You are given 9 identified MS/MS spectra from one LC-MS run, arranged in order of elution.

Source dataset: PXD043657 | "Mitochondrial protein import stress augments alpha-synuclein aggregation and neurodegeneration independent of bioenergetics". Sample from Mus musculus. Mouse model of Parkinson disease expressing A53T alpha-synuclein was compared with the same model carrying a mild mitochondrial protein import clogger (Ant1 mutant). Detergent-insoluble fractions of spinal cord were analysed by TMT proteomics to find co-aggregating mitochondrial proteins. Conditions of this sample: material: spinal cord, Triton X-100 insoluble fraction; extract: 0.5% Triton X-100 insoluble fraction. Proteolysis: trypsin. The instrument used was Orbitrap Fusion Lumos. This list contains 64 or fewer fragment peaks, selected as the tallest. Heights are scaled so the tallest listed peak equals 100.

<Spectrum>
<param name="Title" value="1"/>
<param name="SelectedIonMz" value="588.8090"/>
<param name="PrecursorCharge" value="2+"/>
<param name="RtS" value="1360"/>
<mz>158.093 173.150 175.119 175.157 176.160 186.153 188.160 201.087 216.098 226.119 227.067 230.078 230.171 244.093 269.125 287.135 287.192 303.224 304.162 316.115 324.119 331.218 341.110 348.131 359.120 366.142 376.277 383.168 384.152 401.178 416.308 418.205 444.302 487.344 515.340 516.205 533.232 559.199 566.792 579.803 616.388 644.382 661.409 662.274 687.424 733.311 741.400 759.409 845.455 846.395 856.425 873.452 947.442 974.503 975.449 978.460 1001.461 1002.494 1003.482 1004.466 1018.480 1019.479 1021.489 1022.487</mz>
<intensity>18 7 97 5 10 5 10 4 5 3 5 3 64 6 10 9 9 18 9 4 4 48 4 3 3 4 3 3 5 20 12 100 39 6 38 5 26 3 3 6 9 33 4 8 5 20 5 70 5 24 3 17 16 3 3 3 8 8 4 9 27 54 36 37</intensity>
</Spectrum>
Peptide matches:
#1 [TMT6plex]-TIAEDNER 99%
PTMs: a TMT 6/10/11-plex tag on the N-terminus
Elemental formula: C45[13C]4H82N13[15N]O19
Precursor error: +4.2 ppm
Backbone bonds with an ion: 7 of 7
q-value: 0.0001
Protein's organism: Mus musculus
Neutral mass: 1175.603 Da
Order not fixed by the main ion series: none
Ions assigned:
m/z 158.093: y_1-NH3
m/z 175.119: y_1
m/z 201.087: int. AE
m/z 216.098: int. NE-CO
m/z 230.078: int. DN
m/z 230.171: tag ion
m/z 244.093: int. NE
m/z 287.135: y_2-NH3
m/z 303.224: a_1
m/z 304.162: y_2
m/z 316.115: int. AED
m/z 331.218: b_1
m/z 341.110: int. EDN-H2O
m/z 359.120: int. EDN
m/z 401.178: y_3-NH3
m/z 416.308: a_2
m/z 418.205: y_3
m/z 444.302: b_2
m/z 487.344: a_3
m/z 515.340: b_3
m/z 516.205: y_4-NH3
m/z 533.232: y_4
m/z 579.803: prec-H2O++
m/z 616.388: a_4
m/z 644.382: b_4
m/z 662.274: y_5
m/z 733.311: y_6
m/z 741.400: b_5-H2O
m/z 759.409: b_5
m/z 845.455: a_6
m/z 846.395: y_7
m/z 856.425: b_6-NH3
m/z 873.452: b_6
m/z 974.503: a_7
m/z 1002.494: b_7

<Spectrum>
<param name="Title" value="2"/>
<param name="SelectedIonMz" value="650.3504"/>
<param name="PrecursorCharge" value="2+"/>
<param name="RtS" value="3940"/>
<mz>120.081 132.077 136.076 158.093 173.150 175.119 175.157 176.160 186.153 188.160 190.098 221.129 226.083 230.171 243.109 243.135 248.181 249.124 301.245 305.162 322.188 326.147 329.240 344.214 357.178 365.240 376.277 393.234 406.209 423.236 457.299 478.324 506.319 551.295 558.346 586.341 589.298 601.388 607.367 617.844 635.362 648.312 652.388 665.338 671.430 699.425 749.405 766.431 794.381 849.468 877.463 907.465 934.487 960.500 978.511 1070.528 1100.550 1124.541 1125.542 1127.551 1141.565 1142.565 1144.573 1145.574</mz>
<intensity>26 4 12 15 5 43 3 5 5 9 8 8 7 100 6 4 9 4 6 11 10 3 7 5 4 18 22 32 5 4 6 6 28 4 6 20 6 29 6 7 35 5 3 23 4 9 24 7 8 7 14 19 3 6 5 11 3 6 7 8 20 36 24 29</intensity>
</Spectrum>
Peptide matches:
#1 [TMT6plex]-YLENQTFR 99%
PTMs: a TMT 6/10/11-plex tag on the N-terminus
Elemental formula: C56[13C]4H91N14[15N]O17
Precursor error: +3.1 ppm
Backbone bonds with an ion: 7 of 7
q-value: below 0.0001
Protein's organism: Mus musculus
Neutral mass: 1298.686 Da
Order not fixed by the main ion series: none
Ions assigned:
m/z 120.081: immonium F
m/z 136.076: immonium Y
m/z 158.093: y_1-NH3
m/z 175.119: y_1
m/z 221.129: int. TF-CO
m/z 230.171: tag ion
m/z 243.109: int. NQ
m/z 243.135: int. LE
m/z 249.124: int. TF
m/z 305.162: y_2-NH3
m/z 322.188: y_2
m/z 357.178: int. LEN
m/z 365.240: a_1
m/z 393.234: b_1
m/z 406.209: y_3-NH3
m/z 423.236: y_3
m/z 478.324: a_2
m/z 506.319: b_2
m/z 551.295: y_4
m/z 607.367: a_3
m/z 635.362: b_3
m/z 648.312: y_5-NH3
m/z 665.338: y_5
m/z 749.405: b_4
m/z 794.381: y_6
m/z 849.468: a_5
m/z 877.463: b_5
m/z 907.465: y_7
m/z 960.500: b_6-H2O
m/z 978.511: b_6

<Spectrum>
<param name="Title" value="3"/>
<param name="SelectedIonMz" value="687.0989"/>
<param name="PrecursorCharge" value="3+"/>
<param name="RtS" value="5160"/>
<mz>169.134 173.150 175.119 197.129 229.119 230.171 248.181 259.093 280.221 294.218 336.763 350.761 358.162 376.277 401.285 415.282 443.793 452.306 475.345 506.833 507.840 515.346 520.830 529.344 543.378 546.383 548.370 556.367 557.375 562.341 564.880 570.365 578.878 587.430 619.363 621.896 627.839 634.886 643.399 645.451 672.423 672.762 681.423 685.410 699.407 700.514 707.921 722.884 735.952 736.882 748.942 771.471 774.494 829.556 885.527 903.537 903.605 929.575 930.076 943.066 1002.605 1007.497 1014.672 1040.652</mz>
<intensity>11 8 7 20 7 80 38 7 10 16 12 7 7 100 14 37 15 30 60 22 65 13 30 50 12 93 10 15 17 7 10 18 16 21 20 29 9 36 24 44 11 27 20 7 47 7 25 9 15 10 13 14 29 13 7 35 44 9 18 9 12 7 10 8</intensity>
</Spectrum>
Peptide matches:
#1 [TMT6plex]-K[TMT6plex]ELIDDIERLK[TMT6plex] 85%
#2 [TMT6plex]-K[TMT6plex]LEIDDIERLK[TMT6plex] 10%
The order of two neighbouring residues is in doubt.
PTMs: a TMT 6/10/11-plex tag on the N-terminus, a TMT 6/10/11-plex tag on K1 and a TMT 6/10/11-plex tag on K11
Elemental formula: C84[13C]12H166N19[15N]3O26
Precursor error: +4.4 ppm
Backbone bonds with an ion: 6 of 10
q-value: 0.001
Protein's organism: Mus musculus
Neutral mass: 2058.275 Da
Order not fixed by the main ion series: E2-L3, I4-D5, D6-I7, R9-L10
Ions assigned (best match):
m/z 230.171: tag ion
m/z 294.218: b_1++
m/z 358.162: int. DIE
m/z 376.277: y_1
m/z 415.282: b_3++
m/z 520.830: b_5-NH3++
m/z 529.344: b_5++
m/z 587.430: b_1
m/z 634.886: b_7-NH3++
m/z 643.399: b_7++
m/z 645.451: y_3
m/z 681.423: prec-NH3+++
m/z 699.407: b_8-NH3++
m/z 707.921: b_8++
m/z 774.494: y_4
m/z 829.556: b_3
m/z 1002.605: y_6
m/z 1040.652: b_5-NH3

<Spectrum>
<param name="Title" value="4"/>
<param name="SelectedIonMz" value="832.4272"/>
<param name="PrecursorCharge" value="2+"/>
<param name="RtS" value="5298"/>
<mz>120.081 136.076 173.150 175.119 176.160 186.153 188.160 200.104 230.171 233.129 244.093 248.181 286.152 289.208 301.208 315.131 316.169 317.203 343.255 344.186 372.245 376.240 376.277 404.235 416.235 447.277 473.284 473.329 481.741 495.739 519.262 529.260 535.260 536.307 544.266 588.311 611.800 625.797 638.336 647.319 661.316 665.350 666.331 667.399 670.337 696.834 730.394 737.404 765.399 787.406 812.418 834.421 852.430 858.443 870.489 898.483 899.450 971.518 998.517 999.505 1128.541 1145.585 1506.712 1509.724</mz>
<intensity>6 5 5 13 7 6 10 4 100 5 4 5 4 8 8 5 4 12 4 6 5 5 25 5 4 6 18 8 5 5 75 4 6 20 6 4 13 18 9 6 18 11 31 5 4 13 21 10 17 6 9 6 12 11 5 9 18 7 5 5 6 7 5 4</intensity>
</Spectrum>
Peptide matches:
#1 [TMT6plex]-SSDFVSFEC[Carbamidomethyl]K[TMT6plex] 99%
PTMs: a TMT 6/10/11-plex tag on the N-terminus, carbamidomethylation on C9 and a TMT 6/10/11-plex tag on K10
Elemental formula: C68[13C]8H116N14[15N]2O23S
Precursor error: +4.2 ppm
Backbone bonds with an ion: 9 of 9
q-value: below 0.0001
Protein's organism: Mus musculus
Neutral mass: 1662.840 Da
Order not fixed by the main ion series: none
Ions assigned:
m/z 120.081: immonium F
m/z 230.171: tag ion
m/z 289.208: a_1
m/z 317.203: b_1
m/z 376.240: a_2
m/z 376.277: y_1
m/z 404.235: b_2
m/z 519.262: b_3
m/z 536.307: y_2
m/z 638.336: a_4
m/z 665.350: y_3
m/z 666.331: b_4
m/z 737.404: a_5
m/z 765.399: b_5
m/z 812.418: y_4
m/z 834.421: b_6-H2O
m/z 852.430: b_6
m/z 899.450: y_5
m/z 998.517: y_6
m/z 999.505: b_7
m/z 1128.541: b_8
m/z 1145.585: y_7
Probable second peptide in the scan: [TMT6plex]-ADRDESSPYAAMLAAQDVAQR (3+), giving y_1 175.119, b_2 416.235, y_4 473.284, y_5 588.311, y_7 787.406, y_8 858.443

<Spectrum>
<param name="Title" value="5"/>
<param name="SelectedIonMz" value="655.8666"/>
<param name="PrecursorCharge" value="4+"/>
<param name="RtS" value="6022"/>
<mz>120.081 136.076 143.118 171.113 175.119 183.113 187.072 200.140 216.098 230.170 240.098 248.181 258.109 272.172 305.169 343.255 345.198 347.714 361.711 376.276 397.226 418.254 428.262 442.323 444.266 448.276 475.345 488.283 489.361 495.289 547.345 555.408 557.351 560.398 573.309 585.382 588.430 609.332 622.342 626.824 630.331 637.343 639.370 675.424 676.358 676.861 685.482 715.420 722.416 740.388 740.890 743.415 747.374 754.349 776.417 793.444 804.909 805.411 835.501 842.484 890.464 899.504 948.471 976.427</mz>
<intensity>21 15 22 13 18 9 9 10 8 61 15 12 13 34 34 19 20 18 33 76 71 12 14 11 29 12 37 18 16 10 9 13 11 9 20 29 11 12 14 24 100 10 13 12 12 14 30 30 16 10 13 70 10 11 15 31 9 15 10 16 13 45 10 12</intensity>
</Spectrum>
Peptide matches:
#1 [TMT6plex]-QHNILASVGEDEEGINPLVK[TMT6plex] 90%
PTMs: a TMT 6/10/11-plex tag on the N-terminus and a TMT 6/10/11-plex tag on K20
Elemental formula: C109[13C]8H192N28[15N]2O37
Precursor error: +3.8 ppm
Backbone bonds with an ion: 8 of 19
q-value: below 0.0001
Protein's organism: Mus musculus
Neutral mass: 2619.437 Da
Order not fixed by the main ion series: Q1-H2, A6-N16
Ions assigned:
m/z 230.170: tag ion
m/z 305.169: b_3++
m/z 361.711: b_4++
m/z 376.276: y_1
m/z 418.254: b_5++
m/z 475.345: y_2
m/z 488.283: b_7-H2O++
m/z 495.289: b_2
m/z 588.430: y_3
m/z 609.332: b_3
m/z 685.482: y_4
m/z 722.416: b_4
m/z 835.501: b_5

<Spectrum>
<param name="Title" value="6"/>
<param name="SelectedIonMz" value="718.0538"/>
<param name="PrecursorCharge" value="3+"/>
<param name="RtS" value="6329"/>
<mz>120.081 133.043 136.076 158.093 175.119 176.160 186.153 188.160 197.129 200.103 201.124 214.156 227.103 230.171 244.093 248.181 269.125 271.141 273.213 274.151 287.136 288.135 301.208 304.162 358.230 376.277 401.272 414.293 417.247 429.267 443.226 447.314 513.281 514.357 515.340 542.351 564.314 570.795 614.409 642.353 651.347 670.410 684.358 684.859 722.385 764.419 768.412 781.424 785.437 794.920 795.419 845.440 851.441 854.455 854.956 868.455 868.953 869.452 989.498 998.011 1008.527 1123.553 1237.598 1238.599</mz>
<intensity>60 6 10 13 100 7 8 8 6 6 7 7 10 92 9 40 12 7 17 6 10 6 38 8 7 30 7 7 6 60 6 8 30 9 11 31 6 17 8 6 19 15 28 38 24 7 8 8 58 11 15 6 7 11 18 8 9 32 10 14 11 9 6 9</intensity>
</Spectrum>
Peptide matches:
#1 [TMT6plex]-AQLQDLNDRFASFIER 99%
PTMs: a TMT 6/10/11-plex tag on the N-terminus
Elemental formula: C92[13C]4H151N26[15N]O29
Precursor error: +5.6 ppm
Backbone bonds with an ion: 14 of 15
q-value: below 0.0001
Protein's organism: Mus musculus
Neutral mass: 2151.140 Da
Order not fixed by the main ion series: L6-N7
Ions assigned:
m/z 120.081: immonium F
m/z 158.093: y_1-NH3
m/z 175.119: y_1
m/z 230.171: tag ion
m/z 244.093: int. QD
m/z 273.213: a_1
m/z 274.151: y_4-NH3++
m/z 287.136: y_2-NH3
m/z 301.208: b_1
m/z 304.162: y_2
m/z 401.272: a_2
m/z 417.247: y_3
m/z 429.267: b_2
m/z 513.281: y_8++
m/z 514.357: a_3
m/z 542.351: b_3
m/z 564.314: y_4
m/z 570.795: y_9++
m/z 642.353: b_9++
m/z 651.347: y_5
m/z 670.410: b_4
m/z 684.358: y_11++
m/z 684.859: y_11++ isotope
m/z 722.385: y_6
m/z 768.412: b_5-NH3
m/z 785.437: b_5
m/z 794.920: b_12++
m/z 795.419: b_12++ isotope
m/z 851.441: y_7-H2O
m/z 868.455: b_13++
m/z 868.953: b_13++ isotope
m/z 869.452: y_7
m/z 1008.527: y_8-NH3
m/z 1123.553: y_9-NH3
m/z 1237.598: y_10-NH3
m/z 1238.599: y_10-NH3 isotope

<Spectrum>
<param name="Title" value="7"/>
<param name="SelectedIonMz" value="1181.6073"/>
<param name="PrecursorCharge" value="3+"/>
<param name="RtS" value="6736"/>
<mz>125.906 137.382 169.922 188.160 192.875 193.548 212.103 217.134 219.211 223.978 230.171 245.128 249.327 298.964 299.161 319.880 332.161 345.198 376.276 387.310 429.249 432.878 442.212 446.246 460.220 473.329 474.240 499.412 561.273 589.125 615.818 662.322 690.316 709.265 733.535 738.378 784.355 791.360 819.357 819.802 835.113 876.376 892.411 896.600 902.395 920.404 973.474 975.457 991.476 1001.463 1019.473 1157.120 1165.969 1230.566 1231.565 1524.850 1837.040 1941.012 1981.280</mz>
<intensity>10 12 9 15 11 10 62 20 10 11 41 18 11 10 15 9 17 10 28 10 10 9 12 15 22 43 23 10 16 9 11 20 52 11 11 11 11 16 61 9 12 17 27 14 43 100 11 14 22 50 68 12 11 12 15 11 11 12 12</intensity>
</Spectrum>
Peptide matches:
#1 [TMT6plex]-DESEETVPNPFSQLTDQELEEYK[TMT6plex]K[TMT6plex] 99%
PTMs: a TMT 6/10/11-plex tag on the N-terminus, a TMT 6/10/11-plex tag on K23 and a TMT 6/10/11-plex tag on K24
Elemental formula: C147[13C]12H247N32[15N]3O55
Precursor error: +2.3 ppm
Backbone bonds with an ion: 12 of 23
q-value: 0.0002
Protein's organism: Mus musculus
Neutral mass: 3541.800 Da
Order not fixed by the main ion series: P8-N9, P10-D16, Q17-E21
Ions assigned:
m/z 212.103: int. PN
m/z 217.134: int. PF-CO
m/z 230.171: tag ion
m/z 245.128: int. PF
m/z 332.161: int. PFS
m/z 345.198: b_1
m/z 376.276: y_1
m/z 446.246: a_2
m/z 460.220: int. PFSQ
m/z 474.240: b_2
m/z 561.273: b_3
m/z 662.322: a_4
m/z 690.316: b_4
m/z 733.535: y_2
m/z 791.360: a_5
m/z 819.357: b_5
m/z 892.411: a_6
m/z 896.600: y_3
m/z 902.395: b_6-H2O
m/z 920.404: b_6
m/z 991.476: a_7
m/z 1001.463: b_7-H2O
m/z 1019.473: b_7
m/z 1157.120: y_15++
m/z 1230.566: b_9
m/z 1231.565: b_9 isotope
m/z 1524.850: y_8

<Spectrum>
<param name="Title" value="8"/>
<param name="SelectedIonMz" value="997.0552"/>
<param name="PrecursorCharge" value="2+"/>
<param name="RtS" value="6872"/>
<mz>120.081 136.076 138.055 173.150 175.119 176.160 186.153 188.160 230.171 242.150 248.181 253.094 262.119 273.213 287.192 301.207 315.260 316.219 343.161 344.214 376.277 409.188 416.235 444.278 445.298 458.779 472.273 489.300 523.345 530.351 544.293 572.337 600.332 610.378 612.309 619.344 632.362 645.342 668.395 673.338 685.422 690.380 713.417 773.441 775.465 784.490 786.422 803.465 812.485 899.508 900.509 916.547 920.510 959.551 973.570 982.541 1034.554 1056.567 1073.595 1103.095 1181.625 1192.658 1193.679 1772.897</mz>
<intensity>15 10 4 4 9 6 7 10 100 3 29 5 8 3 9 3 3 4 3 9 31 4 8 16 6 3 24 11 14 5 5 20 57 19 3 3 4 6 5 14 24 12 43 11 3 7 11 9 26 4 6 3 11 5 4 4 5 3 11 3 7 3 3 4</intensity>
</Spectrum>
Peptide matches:
#1 [TMT6plex]-GGQQLVFNFYSFK[TMT6plex] 99%
PTMs: a TMT 6/10/11-plex tag on the N-terminus and a TMT 6/10/11-plex tag on K13
Elemental formula: C90[13C]8H143N19[15N]2O23
Precursor error: +4.2 ppm
Backbone bonds with an ion: 12 of 12
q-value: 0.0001
Protein's organism: Mus musculus
Neutral mass: 1992.096 Da
Order not fixed by the main ion series: none
Ions assigned:
m/z 120.081: immonium F
m/z 136.076: immonium Y
m/z 230.171: tag ion
m/z 242.150: int. QL
m/z 262.119: int. FN
m/z 287.192: b_1
m/z 316.219: a_2
m/z 344.214: b_2
m/z 376.277: y_1
m/z 409.188: int. FNF
m/z 444.278: a_3
m/z 472.273: b_3
m/z 523.345: y_2
m/z 572.337: a_4
m/z 600.332: b_4
m/z 610.378: y_3
m/z 685.422: a_5
m/z 713.417: b_5
m/z 773.441: y_4
m/z 784.490: a_6
m/z 812.485: b_6
m/z 920.510: y_5
m/z 959.551: b_7
m/z 1034.554: y_6
m/z 1056.567: b_8-NH3
m/z 1073.595: b_8
m/z 1181.625: y_7
Probable second peptide in the scan: [TMT6plex]-ADQELLM[Oxidation]YSHDNIIC[Carbamidomethyl]GITSVAFSR (3+), giving y_1 175.119, b_2 416.235, b_3 544.293, b_4 673.338, b_5 786.422, b_6 899.508

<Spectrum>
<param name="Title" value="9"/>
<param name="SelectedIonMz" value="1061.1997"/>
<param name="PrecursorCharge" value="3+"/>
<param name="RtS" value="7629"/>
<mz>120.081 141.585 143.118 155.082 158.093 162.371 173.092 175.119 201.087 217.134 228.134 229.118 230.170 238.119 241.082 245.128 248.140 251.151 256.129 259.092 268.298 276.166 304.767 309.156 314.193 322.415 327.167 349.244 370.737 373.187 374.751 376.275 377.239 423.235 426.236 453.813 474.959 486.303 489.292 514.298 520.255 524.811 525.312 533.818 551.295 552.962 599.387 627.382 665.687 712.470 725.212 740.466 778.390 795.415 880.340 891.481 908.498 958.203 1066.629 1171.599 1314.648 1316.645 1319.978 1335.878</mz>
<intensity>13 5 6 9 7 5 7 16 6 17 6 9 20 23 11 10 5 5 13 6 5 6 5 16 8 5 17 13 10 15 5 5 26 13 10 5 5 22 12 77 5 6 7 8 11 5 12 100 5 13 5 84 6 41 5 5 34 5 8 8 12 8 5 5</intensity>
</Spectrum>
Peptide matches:
#1 [TMT6plex]-FHLLPGTAVEEAEEDGSFDLPFQFTR 90%
PTMs: a TMT 6/10/11-plex tag on the N-terminus
Elemental formula: C143[13C]4H214N33[15N]O45
Precursor error: +5.2 ppm
Backbone bonds with an ion: 12 of 25
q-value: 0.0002
Protein's organism: Mus musculus
Neutral mass: 3180.577 Da
Order not fixed by the main ion series: P5-A8, V9-D15, G16-D19, P21-F22
Ions assigned:
m/z 120.081: immonium F
m/z 155.082: int. PG
m/z 158.093: y_1-NH3
m/z 173.092: int. TA
m/z 175.119: y_1
m/z 201.087: int. EA
m/z 217.134: int. PF-CO
m/z 229.118: int. VE
m/z 230.170: tag ion
m/z 238.119: int. PGT-H2O
m/z 241.082: int. EE-H2O
m/z 245.128: int. PF
m/z 251.151: int. HL
m/z 256.129: int. PGT
m/z 259.092: int. EE
m/z 276.166: y_2
m/z 314.193: b_3++
m/z 327.167: int. PGTA
m/z 349.244: a_1
m/z 370.737: b_4++
m/z 373.187: int. PFQ
m/z 377.239: b_1
m/z 423.235: y_3
m/z 426.236: int. PGTAV
m/z 486.303: a_2
m/z 489.292: b_7-H2O++
m/z 514.298: b_2
m/z 520.255: int. PFQF
m/z 524.811: b_8-H2O++
m/z 525.312: b_8-H2O++ isotope
m/z 533.818: b_8++
m/z 551.295: y_4
m/z 599.387: a_3
m/z 627.382: b_3
m/z 712.470: a_4
m/z 740.466: b_4
m/z 778.390: y_6-NH3
m/z 795.415: y_6
m/z 908.498: y_7
m/z 1066.629: b_8
m/z 1314.648: y_11